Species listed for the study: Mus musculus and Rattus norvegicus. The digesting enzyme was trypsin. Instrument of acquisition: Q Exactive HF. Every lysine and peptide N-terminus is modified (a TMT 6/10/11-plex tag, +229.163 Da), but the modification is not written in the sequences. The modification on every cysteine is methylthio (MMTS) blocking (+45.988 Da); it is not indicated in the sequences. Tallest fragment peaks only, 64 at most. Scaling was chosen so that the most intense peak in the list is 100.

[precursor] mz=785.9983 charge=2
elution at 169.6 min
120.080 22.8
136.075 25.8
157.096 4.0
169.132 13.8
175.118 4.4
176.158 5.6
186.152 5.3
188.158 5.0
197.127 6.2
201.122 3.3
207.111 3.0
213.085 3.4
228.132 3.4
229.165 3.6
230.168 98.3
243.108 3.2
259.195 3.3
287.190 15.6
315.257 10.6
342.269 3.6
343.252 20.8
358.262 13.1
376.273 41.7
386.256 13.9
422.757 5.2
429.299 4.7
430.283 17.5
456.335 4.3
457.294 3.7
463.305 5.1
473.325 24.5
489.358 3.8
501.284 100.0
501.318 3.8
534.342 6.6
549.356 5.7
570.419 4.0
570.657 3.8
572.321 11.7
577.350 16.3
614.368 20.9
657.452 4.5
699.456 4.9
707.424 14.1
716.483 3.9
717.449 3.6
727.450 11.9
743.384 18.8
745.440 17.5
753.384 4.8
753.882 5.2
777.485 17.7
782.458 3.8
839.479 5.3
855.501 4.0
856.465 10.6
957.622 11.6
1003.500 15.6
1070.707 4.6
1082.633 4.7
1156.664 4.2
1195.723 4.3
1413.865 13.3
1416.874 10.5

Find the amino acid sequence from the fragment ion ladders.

Precursor neutral mass is 1569.982 Da (m/z 785.9983, charge state 2+).

y fragments, read from the C-terminus, starting with one water and one proton (19.018):
y1 376.273: +357.255 = K(+229.16)
y2 489.358: +113.085 = L/I
y4 716.483: +227.125 = perhaps A + R, or L/I + N, or Q + V (order unknown)
y6 957.622: +241.139 = perhaps L/I + Q (order unknown)
y7 1070.707: +113.085 = L/I
Difference between MH+ and the last y ion: 500.28 = perhaps D + R, after taking off the terminal +229.16 (order unknown)

Start at 1.007 (a proton) and follow the b series from the N-terminus:
b1 287.190: +286.183 = G with the terminal +229.16
b2 386.256: +99.066 = V
b3 501.284: +115.028 = D
b4 614.368: +113.084 = L/I
b5 727.450: +113.082 = L/I
b6 855.501: +128.051 = Q
b8 1082.633: +227.132 = perhaps A + R, or L/I + N, or Q + V (order unknown)
b9 1195.723: +113.090 = L/I
Taking water and the last b ion from MH+ leaves 357.26 = K(+229.16)

Partial sequence: GVDLLQ[227.132 Da]LK. L is written for L/I.

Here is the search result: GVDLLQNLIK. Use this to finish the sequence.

NL weighs 227.127, for the gap of 227.132.
Peptide mass: 1569.986 Da (calculated).

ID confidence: high
Assigned peaks:
m/z 376.273: y1
m/z 489.358: y2
m/z 716.483: y4
m/z 957.622: y6
m/z 1070.707: y7
m/z 287.190: b1
m/z 386.256: b2
m/z 501.284: b3
m/z 614.368: b4
m/z 727.450: b5
m/z 855.501: b6
m/z 1082.633: b8
m/z 1195.723: b9
m/z 699.456: y4-NH3
m/z 259.195: a1
m/z 358.262: a2
m/z 777.485: prec-NH3^2
m/z 230.168: tag ion